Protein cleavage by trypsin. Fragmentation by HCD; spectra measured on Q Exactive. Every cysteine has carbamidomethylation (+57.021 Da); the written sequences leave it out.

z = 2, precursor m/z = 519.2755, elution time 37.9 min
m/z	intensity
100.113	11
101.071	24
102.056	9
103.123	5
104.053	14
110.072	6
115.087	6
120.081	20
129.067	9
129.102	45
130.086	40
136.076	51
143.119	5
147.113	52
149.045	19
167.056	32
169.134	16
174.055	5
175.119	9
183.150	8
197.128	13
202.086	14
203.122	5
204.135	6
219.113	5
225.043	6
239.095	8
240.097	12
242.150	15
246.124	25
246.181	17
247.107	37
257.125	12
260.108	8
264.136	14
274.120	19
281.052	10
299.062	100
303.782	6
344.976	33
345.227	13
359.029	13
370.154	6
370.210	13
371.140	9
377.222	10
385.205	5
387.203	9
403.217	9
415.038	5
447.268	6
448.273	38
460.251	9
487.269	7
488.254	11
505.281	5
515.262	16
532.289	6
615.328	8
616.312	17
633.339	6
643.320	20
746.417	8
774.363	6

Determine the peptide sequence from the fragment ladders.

The 2+ precursor ion, m/z 519.2755, has neutral mass 1036.536 Da.

The y ions, taken from the C-terminus, build up from water plus a proton (19.018):
y1 147.113: +128.095 = K
y2 246.181: +99.068 = V
y3 377.222: +131.041 = M
y4 505.281: +128.059 = Q
y5 633.339: +128.058 = Q
y6 746.417: +113.078 = L/I
Final y -> MH+: 291.13 = perhaps Q + Y (order unknown)

Combined: (291.13 Da)LQQMVK. These steps give only the mass of each gap. Any L could be I.

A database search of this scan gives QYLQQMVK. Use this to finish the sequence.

291.13 = QY (calculated 291.122)
Whole peptide: calculated 1036.538 Da, measured 1036.536.

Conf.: 99%
Ions assigned: 147.113 (y1), 246.181 (y2), 377.222 (y3), 505.281 (y4), 633.339 (y5), 746.417 (y6), 129.102 (y1-H2O), 130.086 (y1-NH3), 487.269 (y4-H2O), 488.254 (y4-NH3), 616.312 (y5-NH3), 274.120 (b2-H2O), 387.203 (b3-H2O), 515.262 (b4-H2O), 643.320 (b5-H2O), 774.363 (b6-H2O), 101.071 (a1), 264.136 (a2), 370.210 (internal LQQ), 104.053 (Imm-M), 136.076 (Imm-Y)